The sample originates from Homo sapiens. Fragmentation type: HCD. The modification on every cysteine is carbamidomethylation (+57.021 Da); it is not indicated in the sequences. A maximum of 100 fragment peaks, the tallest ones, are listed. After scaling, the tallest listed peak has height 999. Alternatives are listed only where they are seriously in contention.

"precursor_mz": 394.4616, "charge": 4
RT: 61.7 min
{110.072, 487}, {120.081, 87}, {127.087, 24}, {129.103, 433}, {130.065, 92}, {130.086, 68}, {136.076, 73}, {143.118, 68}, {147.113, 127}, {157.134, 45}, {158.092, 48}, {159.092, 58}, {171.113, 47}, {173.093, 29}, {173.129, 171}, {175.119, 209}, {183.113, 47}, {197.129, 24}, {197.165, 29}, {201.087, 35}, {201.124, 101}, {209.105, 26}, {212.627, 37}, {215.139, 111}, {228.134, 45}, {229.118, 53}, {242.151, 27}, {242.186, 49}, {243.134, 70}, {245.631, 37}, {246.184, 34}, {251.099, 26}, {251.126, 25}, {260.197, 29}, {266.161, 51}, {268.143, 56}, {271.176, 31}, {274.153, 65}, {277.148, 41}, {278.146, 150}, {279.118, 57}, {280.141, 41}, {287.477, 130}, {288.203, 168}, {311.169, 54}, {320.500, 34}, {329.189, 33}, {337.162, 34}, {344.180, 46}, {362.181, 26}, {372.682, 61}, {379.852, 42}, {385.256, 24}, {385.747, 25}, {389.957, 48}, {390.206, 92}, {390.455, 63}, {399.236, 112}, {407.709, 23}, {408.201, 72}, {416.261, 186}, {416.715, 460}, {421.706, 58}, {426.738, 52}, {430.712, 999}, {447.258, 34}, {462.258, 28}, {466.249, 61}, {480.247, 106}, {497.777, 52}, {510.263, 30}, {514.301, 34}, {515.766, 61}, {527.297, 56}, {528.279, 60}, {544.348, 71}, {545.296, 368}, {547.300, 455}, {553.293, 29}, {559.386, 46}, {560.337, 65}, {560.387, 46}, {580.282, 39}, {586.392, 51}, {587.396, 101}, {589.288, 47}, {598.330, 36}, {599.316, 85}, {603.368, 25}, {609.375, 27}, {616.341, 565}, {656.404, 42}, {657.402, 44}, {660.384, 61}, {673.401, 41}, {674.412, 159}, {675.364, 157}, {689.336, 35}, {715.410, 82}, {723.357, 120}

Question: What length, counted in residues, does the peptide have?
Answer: It contains 13 residues.

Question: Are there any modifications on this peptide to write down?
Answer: Negative.

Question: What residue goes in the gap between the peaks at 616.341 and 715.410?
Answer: Taking the difference yields 99.069, in agreement with valine (V), residue mass 99.068.

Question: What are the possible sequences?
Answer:
1. HKWEAAHVAEQLR	99%

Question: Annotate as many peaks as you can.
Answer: y1 at 175.119 | y2 at 288.203 | y3 at 416.261 | y5 at 616.341 | y6 at 715.410 | y7++ at 426.738 | y8++ at 462.258 | y9++ at 497.777 | b2 at 266.161 | b6 at 723.357 | b6++ at 362.181 | b7++ at 430.712 | b7+++ at 287.477 | b8++ at 480.247 | b8+++ at 320.500 | b9++ at 515.766 | b9+++ at 344.180 | b10++ at 580.282 | y1-NH3 at 158.092 | y2-NH3 at 271.176 | y3-NH3 at 399.236 | y4-H2O at 527.297 | y4-NH3 at 528.279 | y5-H2O at 598.330 | y5-NH3 at 599.316 | y10-H2O++ at 553.293 | b7-H2O++ at 421.706 | precursor-H2O++++ at 389.957 | precursor-NH3++++ at 390.206 | VA-CO internal at 143.118 | VA internal at 171.113 | EA-CO internal at 173.093 | EA internal at 201.087 | AH internal at 209.105 | QL internal at 242.151 | AAH internal at 280.141 | immonium H at 110.072 | immonium W at 159.092 | precursor-NH3++++ M+1 at 390.455

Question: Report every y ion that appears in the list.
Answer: y1, y2, y3, y5, y6, y7, y8 and y9.